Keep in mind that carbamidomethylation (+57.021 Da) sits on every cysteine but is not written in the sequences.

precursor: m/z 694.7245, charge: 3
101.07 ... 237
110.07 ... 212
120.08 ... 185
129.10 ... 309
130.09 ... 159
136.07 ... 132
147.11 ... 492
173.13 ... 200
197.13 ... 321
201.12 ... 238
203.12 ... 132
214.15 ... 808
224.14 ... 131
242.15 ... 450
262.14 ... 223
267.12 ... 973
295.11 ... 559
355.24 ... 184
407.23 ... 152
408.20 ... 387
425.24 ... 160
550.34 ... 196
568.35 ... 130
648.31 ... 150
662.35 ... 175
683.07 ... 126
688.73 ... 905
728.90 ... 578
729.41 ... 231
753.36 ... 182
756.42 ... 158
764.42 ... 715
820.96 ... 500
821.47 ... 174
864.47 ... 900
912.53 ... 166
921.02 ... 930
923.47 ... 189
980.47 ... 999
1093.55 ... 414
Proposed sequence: QLLSLAANGIQRNTLNIDK - 90%
Modified residues: none
Elemental formula: C89H156N28O29
Calculated monoisotopic mass: 2081.1593 Da
Error: -3.7 ppm
Explained intensity: 56%
Residues the ladder does not order: Q1-L2, A7-I17
Labelled peaks:
a1 101.07
y1-H2O 129.10
y1-NH3 130.09
y1 147.11
int LS-CO 173.13
int LS 201.12
a2 214.15
b2-H2O 224.14
b2 242.15
y2 262.14
b3 355.24
b4-NH3 425.24
prec-H2O(3+) 688.73
y13(2+) 728.90
y14(2+) 764.42
y15(2+) 820.96
y16(2+) 864.47
y17(2+) 921.02

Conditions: The biological material was derived from Homo sapiens. The protease here was trypsin. Fragmentation used: HCD.